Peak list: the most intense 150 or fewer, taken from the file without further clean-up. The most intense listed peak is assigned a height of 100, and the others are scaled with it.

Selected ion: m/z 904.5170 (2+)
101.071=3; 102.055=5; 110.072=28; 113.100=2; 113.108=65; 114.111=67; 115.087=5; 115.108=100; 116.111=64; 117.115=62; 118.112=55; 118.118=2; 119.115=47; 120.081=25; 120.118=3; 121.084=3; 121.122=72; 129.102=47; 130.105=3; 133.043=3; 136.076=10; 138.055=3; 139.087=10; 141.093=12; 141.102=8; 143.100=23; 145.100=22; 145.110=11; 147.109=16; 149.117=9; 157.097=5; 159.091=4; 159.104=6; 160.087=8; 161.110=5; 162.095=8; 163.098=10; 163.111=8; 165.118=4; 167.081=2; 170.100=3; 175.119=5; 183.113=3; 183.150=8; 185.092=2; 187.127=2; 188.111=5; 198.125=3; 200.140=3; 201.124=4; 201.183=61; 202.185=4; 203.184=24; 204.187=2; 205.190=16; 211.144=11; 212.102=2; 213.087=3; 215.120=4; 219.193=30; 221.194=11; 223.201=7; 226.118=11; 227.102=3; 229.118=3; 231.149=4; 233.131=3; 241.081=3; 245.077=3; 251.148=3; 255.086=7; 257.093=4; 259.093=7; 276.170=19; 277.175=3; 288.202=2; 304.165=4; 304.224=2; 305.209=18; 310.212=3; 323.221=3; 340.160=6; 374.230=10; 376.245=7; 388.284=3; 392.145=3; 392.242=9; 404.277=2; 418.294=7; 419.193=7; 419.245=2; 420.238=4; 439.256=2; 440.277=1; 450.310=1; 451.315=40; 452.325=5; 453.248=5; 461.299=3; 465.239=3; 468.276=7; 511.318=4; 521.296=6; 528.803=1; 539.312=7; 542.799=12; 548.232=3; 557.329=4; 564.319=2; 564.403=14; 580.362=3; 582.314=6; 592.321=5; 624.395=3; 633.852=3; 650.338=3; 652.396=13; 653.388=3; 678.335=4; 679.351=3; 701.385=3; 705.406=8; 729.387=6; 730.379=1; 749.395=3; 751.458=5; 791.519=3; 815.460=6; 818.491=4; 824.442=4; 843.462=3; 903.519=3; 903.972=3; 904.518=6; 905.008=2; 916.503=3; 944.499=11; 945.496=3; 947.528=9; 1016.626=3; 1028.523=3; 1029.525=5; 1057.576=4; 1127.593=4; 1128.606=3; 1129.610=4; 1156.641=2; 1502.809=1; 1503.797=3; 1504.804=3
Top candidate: [+304.2054]-SFLYEIVSNK[+304.2054]
Match probability: 0.90
Other possibilities: -
Mods: an iTRAQ 8-plex tag on the N-terminus and an iTRAQ 8-plex tag on K10 | Calculated monoisotopic mass: 1807.0341 Da | Error: -8.1 ppm | Bond coverage: 8 of 9 | Neutral mass: 1807.019 Da | Order not shown by the fragments: S8-N9
Assignments: Imm-E 102.055; tag reporter 113.108; tag reporter 114.111; tag reporter 115.108; tag reporter 116.111; tag reporter 117.115; tag reporter 118.112; tag reporter 118.118; tag reporter 119.115; tag reporter 120.118; tag reporter 121.122; Imm-Y 136.076; cleaved tag 305.209; b1 392.242; y1 451.315; a2 511.318; b2-H2O 521.296; b2 539.312; a3 624.395; b3 652.396; y4 751.458; b4 815.460; precursor 2+ 904.518; a5 916.503; b5 944.499; b5 isotope 945.496; b6 1057.576; b7 1156.641

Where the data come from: This one is from Homo sapiens. Experimental condition: material: uterosacral ligament connective tissue. Digestion was done with trypsin. Instrument = Q Exactive.